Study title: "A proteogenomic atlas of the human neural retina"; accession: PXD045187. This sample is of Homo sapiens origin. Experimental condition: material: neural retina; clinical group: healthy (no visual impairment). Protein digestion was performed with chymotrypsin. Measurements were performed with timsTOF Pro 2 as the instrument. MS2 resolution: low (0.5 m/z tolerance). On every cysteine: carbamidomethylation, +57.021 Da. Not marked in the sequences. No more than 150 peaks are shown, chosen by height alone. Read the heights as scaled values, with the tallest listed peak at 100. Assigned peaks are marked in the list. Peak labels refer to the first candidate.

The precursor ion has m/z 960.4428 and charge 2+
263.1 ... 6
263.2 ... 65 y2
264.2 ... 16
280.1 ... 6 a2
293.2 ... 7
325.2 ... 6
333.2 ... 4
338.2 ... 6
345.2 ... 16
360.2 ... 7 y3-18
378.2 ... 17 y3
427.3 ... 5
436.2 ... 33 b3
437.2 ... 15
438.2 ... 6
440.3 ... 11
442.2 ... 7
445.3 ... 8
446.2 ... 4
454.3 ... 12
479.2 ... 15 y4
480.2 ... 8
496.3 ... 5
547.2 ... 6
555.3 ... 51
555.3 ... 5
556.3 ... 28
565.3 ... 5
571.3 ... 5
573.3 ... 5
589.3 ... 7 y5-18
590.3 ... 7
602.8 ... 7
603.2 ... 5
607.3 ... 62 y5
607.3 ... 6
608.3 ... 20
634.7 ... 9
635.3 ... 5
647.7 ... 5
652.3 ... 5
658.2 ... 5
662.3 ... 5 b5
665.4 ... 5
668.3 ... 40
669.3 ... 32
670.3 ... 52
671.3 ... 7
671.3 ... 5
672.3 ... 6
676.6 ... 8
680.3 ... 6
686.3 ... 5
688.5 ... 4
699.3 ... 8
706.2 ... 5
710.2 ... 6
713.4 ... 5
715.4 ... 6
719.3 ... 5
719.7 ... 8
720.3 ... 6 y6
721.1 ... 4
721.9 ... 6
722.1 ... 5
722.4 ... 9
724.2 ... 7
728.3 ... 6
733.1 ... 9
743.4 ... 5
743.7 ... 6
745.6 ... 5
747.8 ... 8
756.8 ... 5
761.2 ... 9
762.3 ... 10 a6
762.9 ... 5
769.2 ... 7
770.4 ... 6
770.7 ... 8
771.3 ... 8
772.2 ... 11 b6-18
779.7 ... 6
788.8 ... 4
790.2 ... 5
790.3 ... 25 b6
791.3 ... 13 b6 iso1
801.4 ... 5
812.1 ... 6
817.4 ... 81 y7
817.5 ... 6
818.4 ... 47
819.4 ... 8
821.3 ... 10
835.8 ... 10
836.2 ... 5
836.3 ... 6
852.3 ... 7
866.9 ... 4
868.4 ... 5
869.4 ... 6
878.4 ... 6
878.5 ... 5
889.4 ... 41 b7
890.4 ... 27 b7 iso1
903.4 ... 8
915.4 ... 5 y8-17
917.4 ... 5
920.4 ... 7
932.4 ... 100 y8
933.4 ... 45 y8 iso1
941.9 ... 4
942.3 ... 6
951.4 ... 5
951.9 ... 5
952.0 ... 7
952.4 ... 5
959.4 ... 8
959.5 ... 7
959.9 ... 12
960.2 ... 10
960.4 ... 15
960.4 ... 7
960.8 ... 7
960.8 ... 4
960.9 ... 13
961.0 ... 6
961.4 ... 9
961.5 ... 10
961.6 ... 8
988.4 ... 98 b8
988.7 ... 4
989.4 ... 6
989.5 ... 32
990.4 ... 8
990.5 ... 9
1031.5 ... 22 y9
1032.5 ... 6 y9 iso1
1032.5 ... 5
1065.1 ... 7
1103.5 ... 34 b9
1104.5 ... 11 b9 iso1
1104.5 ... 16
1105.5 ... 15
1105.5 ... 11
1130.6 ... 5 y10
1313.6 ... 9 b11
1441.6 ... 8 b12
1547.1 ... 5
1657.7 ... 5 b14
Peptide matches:
  CFQPEQVVDPIQTDPF (high)
Modified residues: only the fixed ones
Formula: C86H126N20O28S
Monoisotopic mass: 1918.8771 Da
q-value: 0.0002
From protein: Microtubule-associated protein 4 (MAP4, P27816)
Neutral mass: 1918.871 Da
Stretches of unproven order: C1-Q3, P4-E5, P15-F16